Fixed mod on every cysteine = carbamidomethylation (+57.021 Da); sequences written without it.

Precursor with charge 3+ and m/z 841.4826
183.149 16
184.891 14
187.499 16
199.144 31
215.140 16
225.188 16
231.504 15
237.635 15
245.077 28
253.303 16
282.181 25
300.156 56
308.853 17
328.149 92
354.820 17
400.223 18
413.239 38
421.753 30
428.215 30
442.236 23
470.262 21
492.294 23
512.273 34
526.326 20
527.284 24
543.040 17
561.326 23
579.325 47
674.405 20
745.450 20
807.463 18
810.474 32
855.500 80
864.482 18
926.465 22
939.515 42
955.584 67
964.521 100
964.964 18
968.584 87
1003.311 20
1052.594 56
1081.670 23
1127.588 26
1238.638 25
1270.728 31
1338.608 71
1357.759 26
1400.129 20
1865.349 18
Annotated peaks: 561.326 is y5 | 674.405 is y6 | 745.450 is y7 | 421.753 is y8^2 | 955.584 is y9 | 1270.728 is y12 | 1357.759 is y13 | 199.144 is b2 | 428.215 is b4 | 527.284 is b5 | 810.474 is b8 | 939.515 is b9 | 1052.594 is b10 | 413.239 is y8-NH3^2 | 526.326 is y10-NH3^2 | 400.223 is a4 | 282.181 is LPA internal | 300.156 is GIE internal | 512.273 is PAITE internal
Assignment: VVNDVIGIELLSDSLLPAITELAK (confidence 99%)
Formula: C114H196N26O37; Bonds covered: 13 of 23; From protein: Protein phosphatase PP2A regulatory subunit A (TPD3, P31383); Protein's organism: Saccharomyces cerevisiae; Precursor neutral mass: 2521.426 Da; Order not shown by the fragments: N3-D4, I6-I8, D13-L15, T20-K24

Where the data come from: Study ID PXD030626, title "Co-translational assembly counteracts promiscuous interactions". Sample source (organism): Saccharomyces cerevisiae. Experimental condition: material: affinity pull-down eluate. Proteins were cut into peptides with trypsin. Instrument = Orbitrap Fusion Lumos. Fragment peaks have been charge-reduced to 1+ wherever their charge could be determined.